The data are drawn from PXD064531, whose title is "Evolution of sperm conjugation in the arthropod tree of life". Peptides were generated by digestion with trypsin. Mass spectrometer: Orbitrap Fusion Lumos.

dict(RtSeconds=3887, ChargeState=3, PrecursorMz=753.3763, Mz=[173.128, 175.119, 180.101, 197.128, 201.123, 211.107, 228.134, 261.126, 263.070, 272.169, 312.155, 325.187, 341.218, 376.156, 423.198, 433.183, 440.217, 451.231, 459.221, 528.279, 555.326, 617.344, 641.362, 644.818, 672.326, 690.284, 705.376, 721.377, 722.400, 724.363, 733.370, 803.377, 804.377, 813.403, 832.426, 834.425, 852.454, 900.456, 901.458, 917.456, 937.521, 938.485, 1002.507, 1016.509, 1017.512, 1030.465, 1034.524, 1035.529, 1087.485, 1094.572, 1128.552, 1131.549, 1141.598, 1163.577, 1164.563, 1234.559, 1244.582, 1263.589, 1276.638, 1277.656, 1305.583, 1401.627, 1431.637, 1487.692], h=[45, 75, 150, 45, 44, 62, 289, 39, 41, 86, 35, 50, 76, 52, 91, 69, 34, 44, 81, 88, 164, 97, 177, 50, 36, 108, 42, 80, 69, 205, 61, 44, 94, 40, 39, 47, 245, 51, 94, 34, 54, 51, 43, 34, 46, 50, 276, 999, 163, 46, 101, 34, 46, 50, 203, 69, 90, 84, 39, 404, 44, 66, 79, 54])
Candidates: {"IREELPNLESNEETEQISK": 0.90}
Molecular formula: C94H156N26O38
Error: -0.1 ppm
Explained intensity: 18%
Bond coverage: 6 of 18
From protein: Vacuolar protein sorting-associated protein 35 (g.27834, A0A1B6EKK4)
Residues the ladder does not order: I1-E4, P6-N7, L8-E9, S10-E12, T14-K19
Annotation:
705.376 y6
834.425 y7
528.279 b4
641.362 b5
852.454 b7
1094.572 b9
721.377 b6-NH3
1277.656 b11-H2O